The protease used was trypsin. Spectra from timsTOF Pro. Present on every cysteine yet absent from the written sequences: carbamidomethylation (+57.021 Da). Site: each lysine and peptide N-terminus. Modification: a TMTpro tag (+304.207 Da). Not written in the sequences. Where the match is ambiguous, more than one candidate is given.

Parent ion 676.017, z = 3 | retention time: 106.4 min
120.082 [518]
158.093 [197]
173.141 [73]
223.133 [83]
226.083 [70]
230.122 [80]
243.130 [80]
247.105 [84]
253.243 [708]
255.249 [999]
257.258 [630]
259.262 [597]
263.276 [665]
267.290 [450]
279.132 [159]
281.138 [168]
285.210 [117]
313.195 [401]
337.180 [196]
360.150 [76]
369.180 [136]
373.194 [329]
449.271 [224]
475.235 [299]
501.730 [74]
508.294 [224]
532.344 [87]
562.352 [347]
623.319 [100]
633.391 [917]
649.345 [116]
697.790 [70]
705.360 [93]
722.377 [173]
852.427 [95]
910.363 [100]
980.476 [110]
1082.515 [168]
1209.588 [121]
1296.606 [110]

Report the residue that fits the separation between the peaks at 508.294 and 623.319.
Observed 115.025, residue mass 115.027, matched to aspartate (D).

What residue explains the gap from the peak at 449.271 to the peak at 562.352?
With a residue mass of 113.084, leucine or isoleucine (L/I) matches the gap of 113.081.

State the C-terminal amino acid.
R, that is, arginine.

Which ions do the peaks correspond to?
- y4, 508.294
- y5, 623.319
- y6, 722.377
- y8, 980.476
- y10, 1209.588
- y11, 1296.606
- b2, 449.271
- b3, 562.352
- b4, 633.391
- y1-NH3, 158.093
- y6-NH3, 705.360
- F immonium, 120.082

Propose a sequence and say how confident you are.
#1 GSLAPSQTEEVDVFSR (firm)